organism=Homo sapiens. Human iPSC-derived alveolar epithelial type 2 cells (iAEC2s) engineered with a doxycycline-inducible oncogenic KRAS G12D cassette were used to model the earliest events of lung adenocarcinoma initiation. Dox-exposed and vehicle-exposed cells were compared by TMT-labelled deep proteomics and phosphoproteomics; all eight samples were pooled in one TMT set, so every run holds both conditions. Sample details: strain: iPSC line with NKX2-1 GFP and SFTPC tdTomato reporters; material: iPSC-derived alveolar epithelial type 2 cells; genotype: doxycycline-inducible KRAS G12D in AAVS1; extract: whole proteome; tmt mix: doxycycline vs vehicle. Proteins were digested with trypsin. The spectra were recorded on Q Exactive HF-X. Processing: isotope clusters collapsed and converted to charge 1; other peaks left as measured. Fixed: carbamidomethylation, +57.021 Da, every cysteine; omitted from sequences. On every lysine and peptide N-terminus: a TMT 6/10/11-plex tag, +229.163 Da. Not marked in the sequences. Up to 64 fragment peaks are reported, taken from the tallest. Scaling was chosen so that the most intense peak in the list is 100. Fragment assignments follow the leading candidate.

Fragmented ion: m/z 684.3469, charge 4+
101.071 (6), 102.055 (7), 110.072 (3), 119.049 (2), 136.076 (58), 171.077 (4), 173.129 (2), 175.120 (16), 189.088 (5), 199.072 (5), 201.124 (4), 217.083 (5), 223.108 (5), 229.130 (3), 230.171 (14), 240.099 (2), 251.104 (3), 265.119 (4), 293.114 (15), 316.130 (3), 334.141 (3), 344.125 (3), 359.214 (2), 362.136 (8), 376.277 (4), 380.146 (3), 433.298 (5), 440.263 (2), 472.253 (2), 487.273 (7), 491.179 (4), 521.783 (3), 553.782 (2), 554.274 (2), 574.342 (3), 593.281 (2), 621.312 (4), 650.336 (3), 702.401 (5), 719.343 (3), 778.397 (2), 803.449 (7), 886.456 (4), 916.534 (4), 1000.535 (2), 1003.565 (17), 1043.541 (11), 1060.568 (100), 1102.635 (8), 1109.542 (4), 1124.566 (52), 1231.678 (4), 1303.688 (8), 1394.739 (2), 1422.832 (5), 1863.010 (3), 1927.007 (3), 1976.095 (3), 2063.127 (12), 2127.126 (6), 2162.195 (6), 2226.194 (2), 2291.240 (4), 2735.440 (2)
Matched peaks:
mz,ion
175.120,y1 +R
472.253,y4 +PAE
719.343,b5
1422.832,y11-CH4SO
101.071,Q immonium
102.055,E immonium
230.171,cleaved tag
Match: GSETDSAQDQPVKM(ox)NSLPAER (confidence 60%)
Measured neutral mass: 2733.358 Da